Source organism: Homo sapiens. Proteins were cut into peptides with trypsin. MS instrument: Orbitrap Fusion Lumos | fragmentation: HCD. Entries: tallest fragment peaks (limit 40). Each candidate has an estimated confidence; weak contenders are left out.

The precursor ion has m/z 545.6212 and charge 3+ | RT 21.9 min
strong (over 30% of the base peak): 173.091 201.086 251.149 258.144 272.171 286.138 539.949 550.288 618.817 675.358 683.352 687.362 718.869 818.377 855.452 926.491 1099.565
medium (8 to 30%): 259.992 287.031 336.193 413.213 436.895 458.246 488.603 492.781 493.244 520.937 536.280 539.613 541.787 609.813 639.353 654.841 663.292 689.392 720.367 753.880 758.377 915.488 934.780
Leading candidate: [Carbamidomethyl]-DLLHPSPEEEKRK
Estimated confidence: 0.30
Competing matches: D[Carbamidomethyl]LLHPSPEEEKRK (0.05)
The doubt is over which residue is modified.
Measured neutral mass: 1633.842 Da
Assigned peaks (best match):
| m/z | ion |
|---|---|
| 689.392 | y(5)+ |
| 915.488 | y(7)+ |
| 458.246 | y(7)++ |
| 1099.565 | y(9)+ |
| 550.288 | y(9)++ |
| 618.817 | y(10)++ |
| 675.358 | y(11)++ |
| 286.138 | b(2)+ |
| 536.280 | b(4)+ |
| 720.367 | b(6)+ |
| 336.193 | y(5)-H2O++ |
| 493.244 | y(8)-NH3++ |
| 609.813 | y(10)-H2O++ |
| 258.144 | a(2)+ |
| 539.613 | parent-H2O+++ |
| 539.949 | parent-NH3+++ |
| 251.149 | int(LH) |